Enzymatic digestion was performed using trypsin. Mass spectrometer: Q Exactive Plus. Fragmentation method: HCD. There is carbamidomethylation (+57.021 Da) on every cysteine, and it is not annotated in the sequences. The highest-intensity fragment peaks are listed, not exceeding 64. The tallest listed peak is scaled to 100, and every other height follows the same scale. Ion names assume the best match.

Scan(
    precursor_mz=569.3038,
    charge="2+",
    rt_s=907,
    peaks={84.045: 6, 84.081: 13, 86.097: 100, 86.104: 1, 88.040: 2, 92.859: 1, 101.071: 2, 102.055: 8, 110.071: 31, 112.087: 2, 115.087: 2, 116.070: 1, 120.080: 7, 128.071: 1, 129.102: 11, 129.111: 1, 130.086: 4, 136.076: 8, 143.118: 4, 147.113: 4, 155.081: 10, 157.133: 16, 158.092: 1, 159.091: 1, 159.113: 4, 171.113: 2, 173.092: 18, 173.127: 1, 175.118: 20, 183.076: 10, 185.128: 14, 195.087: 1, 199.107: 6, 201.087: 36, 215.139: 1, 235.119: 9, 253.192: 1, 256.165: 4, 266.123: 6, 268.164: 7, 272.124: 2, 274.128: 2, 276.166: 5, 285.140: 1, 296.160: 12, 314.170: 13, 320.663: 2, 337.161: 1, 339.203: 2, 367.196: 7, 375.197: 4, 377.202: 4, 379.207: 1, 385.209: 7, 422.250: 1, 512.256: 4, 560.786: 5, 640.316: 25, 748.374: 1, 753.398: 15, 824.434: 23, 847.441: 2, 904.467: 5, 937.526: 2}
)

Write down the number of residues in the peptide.
Residues: 11.

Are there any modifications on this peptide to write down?
The answer is no.

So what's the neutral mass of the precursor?
1136.593 Da, where the mass equals 2 times (m/z − 1.00728).

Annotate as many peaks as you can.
{"y1 +R": 175.118, "y3 +AE": 375.197, "y4 +H": 512.256, "y5²⁺ +G": 285.140, "y6 +A": 640.316, "y6²⁺": 320.663, "y7 +I": 753.398, "y7²⁺": 377.202, "y8 +A": 824.434, "y9 +I": 937.526, "b2 +EA": 201.087, "b3 +I": 314.170, "b4 +A": 385.209, "y1-NH3": 158.092, "b2-H2O": 183.076, "b3-H2O": 296.160, "b4-H2O": 367.196, "a1": 102.055, "a2": 173.092, "parent-NH3²⁺": 560.786, "int. AI-CO": 157.133, "int. AI": 185.128, "int. GH": 195.087, "int. AIA": 256.165, "int. AGH": 266.123, "int. AGHA": 337.161, "int. IAGH": 379.207, "imm. E-H2O": 84.045, "imm. L/I": 86.097, "imm. H": 110.071, "imm. R-NH3": 112.087}

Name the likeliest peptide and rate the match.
{"EAIAIAGHAER": "near certain"}